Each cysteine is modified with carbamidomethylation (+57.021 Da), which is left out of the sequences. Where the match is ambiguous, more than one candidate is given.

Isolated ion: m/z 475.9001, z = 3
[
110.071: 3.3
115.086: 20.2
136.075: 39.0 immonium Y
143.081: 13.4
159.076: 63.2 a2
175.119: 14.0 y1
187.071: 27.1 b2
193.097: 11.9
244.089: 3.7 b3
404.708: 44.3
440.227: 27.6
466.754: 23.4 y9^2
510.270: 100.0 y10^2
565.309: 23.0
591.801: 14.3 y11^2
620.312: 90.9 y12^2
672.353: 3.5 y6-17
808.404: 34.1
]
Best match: DAGYSGSVGFRPGR 90%
PTMs: none; Calculated mass: 1424.6797 Da; Mass error: -0.8 ppm; Explained intensity: 68%; Backbone bonds with an ion: 5 of 13; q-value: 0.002; Source protein: Catalase-peroxidase (katG, Q88GQ0); Residues: 568-581; Organism: Pseudomonas putida; Residues whose order the peaks leave open: D1-A2, G6-G13

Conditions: Taxonomy: Pseudomonas putida KT2440. Peptides were produced with trypsin as the protease. Mass spectrometer: LTQ Orbitrap XL.